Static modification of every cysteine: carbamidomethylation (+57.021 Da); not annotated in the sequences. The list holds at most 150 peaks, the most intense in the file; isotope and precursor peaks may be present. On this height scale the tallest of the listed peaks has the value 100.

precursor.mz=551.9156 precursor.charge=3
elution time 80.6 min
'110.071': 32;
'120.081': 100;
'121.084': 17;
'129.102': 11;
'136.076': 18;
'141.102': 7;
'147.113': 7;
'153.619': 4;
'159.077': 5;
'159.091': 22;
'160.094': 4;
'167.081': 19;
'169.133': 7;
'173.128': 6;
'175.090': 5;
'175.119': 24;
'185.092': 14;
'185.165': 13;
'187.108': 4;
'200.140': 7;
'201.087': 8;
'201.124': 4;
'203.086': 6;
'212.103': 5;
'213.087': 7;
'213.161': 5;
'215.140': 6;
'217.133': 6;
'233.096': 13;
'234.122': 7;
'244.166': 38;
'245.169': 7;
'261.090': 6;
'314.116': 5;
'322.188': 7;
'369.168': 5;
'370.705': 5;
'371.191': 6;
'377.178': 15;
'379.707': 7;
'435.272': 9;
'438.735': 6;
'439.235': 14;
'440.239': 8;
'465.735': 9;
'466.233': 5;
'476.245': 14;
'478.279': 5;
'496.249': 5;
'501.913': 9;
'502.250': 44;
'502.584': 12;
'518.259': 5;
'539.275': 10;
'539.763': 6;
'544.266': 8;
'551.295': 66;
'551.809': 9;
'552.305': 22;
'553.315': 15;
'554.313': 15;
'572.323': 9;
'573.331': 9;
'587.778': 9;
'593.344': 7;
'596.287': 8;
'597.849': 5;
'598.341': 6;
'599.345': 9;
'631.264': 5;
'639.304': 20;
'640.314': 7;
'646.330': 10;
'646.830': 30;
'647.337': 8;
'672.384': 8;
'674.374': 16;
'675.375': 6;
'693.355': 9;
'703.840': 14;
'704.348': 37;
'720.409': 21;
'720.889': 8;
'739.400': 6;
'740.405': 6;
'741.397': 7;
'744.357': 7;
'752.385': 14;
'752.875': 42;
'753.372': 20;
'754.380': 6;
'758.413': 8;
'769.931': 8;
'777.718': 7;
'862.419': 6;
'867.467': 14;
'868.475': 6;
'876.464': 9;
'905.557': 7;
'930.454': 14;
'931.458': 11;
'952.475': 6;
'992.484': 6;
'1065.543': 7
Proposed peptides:
1. EMAMNFGDWHLFR (confidence 0.99)
Modifications: none; Elemental formula: C75H104N20O19S2; Precursor mass error: +1.3 ppm; Observed mass: 1652.725 Da; Order not shown by the fragments: E1-M2, A3-M4, G7-D8
Assignments: 110.071 (imm. H); 120.081 (imm. F); 121.084 (imm. F M+1); 159.091 (imm. W); 160.094 (imm. W M+1); 175.119 (y1); 233.096 (a2); 261.090 (b2); 314.116 (b3-H2O); 322.188 (y2); 371.191 (y5-NH3^2); 379.707 (y5^2); 435.272 (y3); 465.735 (y7^2); 466.233 (y7^2 M+1); 539.275 (y8^2); 572.323 (y4); 587.778 (y9-NH3^2); 596.287 (y9^2); 741.397 (y5-NH3); 758.413 (y5); 930.454 (y7); 931.458 (y7 M+1)
Likely also present: NIIHELFLTTLDPK (3+, m/z 551.98): 147.113 (y1); 244.166 (y2); 478.279 (b4); 674.374 (y6); 720.409 (b6); 867.467 (b7)

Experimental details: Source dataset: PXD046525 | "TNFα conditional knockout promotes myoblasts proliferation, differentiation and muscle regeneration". The sample was taken from Mus musculus. The sample: material: primary myoblasts; genotype: floxed control (Tnf flox); time: 2 days differentiation; extract: cytoplasmic protein fraction. Enzyme used for proteolysis: trypsin. Instrument: Orbitrap Exploris 480; fragmentation: HCD.